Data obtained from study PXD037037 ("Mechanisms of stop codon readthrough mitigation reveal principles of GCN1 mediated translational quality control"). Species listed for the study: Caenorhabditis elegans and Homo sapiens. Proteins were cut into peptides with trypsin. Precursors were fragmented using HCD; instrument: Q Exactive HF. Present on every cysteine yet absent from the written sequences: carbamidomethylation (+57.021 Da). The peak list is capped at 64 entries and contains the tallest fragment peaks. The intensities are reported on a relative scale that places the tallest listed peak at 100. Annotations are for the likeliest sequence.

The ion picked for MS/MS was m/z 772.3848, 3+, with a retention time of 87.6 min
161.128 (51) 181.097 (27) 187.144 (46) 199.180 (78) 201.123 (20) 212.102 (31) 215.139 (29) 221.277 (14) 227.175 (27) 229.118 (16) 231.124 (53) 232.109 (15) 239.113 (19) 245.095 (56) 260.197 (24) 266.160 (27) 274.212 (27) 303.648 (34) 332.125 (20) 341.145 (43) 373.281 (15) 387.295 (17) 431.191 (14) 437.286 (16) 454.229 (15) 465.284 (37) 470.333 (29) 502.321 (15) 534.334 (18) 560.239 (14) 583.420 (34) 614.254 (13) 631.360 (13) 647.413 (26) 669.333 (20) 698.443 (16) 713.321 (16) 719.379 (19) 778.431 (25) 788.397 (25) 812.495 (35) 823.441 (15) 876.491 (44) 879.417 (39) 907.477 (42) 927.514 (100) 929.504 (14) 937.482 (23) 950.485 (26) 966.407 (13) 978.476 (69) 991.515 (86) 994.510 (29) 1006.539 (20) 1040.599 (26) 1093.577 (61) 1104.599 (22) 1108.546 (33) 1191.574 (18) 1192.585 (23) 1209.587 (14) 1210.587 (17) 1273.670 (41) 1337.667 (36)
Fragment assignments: 260.197 y2 +LK | 373.281 y3 +L | 187.144 y3++ | 502.321 y4 +E | 631.360 y5 +E | 778.431 y6 +F | 907.477 y7 +E | 1006.539 y8 +V | 1093.577 y9 +S | 1337.667 y11 +PM[+15.9949] | 669.333 y11++ | 266.160 b2 +KH | 303.648 b5++ +PNE | 719.379 b6 +I | 879.417 b7 +C | 978.476 b8 +V | 1273.670 y11-CH4SO | 950.485 a8 | 332.125 internal PM[+15.9949]S | 341.145 internal PNE | 431.191 internal VPM[+15.9949]S | 454.229 internal PNEI | 560.239 internal PM[+15.9949]SVE | 614.254 internal PNEIC | 713.321 internal PNEICV
What it could be:
#1 KHPNEICVPM[+15.9949]SVEFEELLK	0.99
PTMs: oxidation on M10; Formula: C102H163N25O32S2; Calculated mass: 2314.1337 Da; Precursor error: -0.5 ppm; Intensity explained: 37%; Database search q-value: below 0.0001; Neutral mass: 2314.133 Da; Stretches of unproven order: K1-H2, P3-E5, P9-M10, L18-K19